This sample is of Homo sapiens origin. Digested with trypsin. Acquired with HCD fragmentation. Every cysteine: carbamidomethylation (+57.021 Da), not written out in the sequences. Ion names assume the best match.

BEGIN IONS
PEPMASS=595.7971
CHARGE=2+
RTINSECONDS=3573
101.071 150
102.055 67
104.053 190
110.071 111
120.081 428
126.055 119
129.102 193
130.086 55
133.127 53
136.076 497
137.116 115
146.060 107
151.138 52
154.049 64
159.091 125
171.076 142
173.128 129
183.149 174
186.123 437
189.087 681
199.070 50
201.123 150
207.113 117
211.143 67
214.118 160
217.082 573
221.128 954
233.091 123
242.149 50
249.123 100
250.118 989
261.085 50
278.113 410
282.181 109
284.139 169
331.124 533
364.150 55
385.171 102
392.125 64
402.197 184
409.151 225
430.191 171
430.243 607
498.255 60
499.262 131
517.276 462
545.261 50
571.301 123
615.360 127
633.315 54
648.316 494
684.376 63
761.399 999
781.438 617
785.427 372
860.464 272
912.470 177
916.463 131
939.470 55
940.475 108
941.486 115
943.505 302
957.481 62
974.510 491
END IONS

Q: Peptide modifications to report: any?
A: No modification to report.

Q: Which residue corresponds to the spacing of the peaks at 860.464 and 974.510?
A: The difference is 114.046, which corresponds to asparagine (N), residue mass 114.043.

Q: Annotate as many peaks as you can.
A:
y6 761.399
a2 189.087
y3 430.243
b2 217.082
b3 331.124
y5 648.316
y8 974.510
y4 517.276
y7 860.464
y1-H2O 129.102
imm M 104.053
a4 402.197
b4 430.191
y4-H2O 499.262
imm W 159.091
imm E 102.055
y8-NH3 957.481
y1-NH3 130.086
b2-H2O 199.070

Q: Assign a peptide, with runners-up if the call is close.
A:
#1 SENVLMSPWK (confidence 0.99)

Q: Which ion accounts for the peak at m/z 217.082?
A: It is b2 at m/z 217.082: the first 2 residues (SE), charge 1+.

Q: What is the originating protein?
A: Protein TASOR 2 (TASOR2, Q5VWN6), residues 13 to 22.

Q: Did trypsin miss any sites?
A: No missed cleavages.